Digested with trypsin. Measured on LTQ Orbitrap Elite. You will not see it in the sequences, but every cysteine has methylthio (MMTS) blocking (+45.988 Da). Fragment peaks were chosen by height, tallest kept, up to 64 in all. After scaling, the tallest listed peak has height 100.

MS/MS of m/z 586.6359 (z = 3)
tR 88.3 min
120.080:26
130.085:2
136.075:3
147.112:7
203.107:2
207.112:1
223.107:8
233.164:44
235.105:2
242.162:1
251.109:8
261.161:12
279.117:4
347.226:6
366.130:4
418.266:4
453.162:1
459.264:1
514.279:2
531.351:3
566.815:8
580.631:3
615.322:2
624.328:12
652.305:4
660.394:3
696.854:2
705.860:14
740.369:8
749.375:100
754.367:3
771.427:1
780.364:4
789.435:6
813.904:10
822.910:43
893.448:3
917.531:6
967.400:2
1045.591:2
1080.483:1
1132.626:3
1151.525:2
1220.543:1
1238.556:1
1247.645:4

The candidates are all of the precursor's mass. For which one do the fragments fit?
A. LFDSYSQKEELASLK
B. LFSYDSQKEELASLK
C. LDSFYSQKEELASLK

Answer: B
The b and y ion matches total 14 for A, 17 for B and 12 for C.

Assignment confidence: 0.99
Labelled peaks:
y_1+	147.112
y_3+	347.226
y_4+	418.266
y_5+	531.351
y_6+	660.394
y_7+	789.435
y_8+	917.531
y_8++	459.264
y_9+	1045.591
y_10+	1132.626
y_10++	566.815
y_11+	1247.645
y_11++	624.328
y_12++	705.860
y_13++	749.375
y_14++	822.910
b_2+	261.161
y_1-NH3+	130.085
y_7-H2O+	771.427
y_11-H2O++	615.322
y_12-H2O++	696.854
y_13-H2O++	740.369
y_14-H2O++	813.904
a_2+	233.164
prec-H2O+++	580.631
int SYD	366.130
int SYDS	453.162
imm F	120.080
imm Y	136.075